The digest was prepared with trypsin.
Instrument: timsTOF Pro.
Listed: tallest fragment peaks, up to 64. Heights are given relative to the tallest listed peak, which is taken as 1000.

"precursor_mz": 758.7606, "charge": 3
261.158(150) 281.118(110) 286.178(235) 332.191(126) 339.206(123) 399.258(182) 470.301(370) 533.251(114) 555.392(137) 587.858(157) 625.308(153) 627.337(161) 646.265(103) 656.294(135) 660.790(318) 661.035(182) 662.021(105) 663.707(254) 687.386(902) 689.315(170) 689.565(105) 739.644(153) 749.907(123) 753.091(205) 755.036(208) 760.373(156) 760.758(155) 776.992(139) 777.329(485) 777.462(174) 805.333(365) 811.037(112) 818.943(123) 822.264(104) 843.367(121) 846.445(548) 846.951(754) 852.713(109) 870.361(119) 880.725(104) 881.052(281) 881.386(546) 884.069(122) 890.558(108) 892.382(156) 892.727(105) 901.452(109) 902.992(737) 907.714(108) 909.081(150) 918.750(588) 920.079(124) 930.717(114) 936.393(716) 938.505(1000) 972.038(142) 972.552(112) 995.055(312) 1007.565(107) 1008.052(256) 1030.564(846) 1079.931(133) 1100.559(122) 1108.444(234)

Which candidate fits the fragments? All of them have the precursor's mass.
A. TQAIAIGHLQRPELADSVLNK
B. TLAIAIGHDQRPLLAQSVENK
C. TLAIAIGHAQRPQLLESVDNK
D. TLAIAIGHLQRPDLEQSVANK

D, i.e. TLAIAIGHLQRPDLEQSVANK.

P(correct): 99%
Fragment matches:
- y2, 261.158
- b3, 286.178
- y3, 332.191
- b4, 399.258
- b5, 470.301
- b11(2+), 587.858
- y18(3+), 663.707
- parent-17(3+), 753.091
- b8, 777.462
- y15(2+), 846.445
- y15(2+)+i, 846.951
- b9, 890.558
- y16(2+), 902.992
- y17(2+), 938.505
- b18(2+), 972.038
- y18(2+), 995.055
- b19(2+), 1007.565
- y19(2+), 1030.564
- y10, 1100.559